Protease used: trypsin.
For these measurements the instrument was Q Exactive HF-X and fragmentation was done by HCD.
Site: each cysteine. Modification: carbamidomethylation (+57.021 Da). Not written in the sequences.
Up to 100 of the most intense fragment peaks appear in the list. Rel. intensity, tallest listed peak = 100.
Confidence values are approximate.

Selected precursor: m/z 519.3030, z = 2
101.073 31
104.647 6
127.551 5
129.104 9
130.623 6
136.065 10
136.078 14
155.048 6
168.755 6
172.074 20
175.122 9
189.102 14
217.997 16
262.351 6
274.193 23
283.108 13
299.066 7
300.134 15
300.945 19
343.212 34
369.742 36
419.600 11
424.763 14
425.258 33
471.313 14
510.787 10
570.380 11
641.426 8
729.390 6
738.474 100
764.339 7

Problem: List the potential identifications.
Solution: GNQPAVKPAR - high

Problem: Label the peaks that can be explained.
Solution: 175.122 y1, 343.212 y3, 471.313 y4, 570.380 y5, 641.426 y6, 738.474 y7, 369.742 y7^2, 172.074 b2, 300.134 b3, 425.258 y8-NH3^2, 155.048 b2-NH3, 283.108 b3-NH3, 510.787 precursor-NH3^2, 101.073 immonium Q

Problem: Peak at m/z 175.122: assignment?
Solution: Ion: y1. m/z: 175.122. Corresponds to the last residue (R), charge 1+.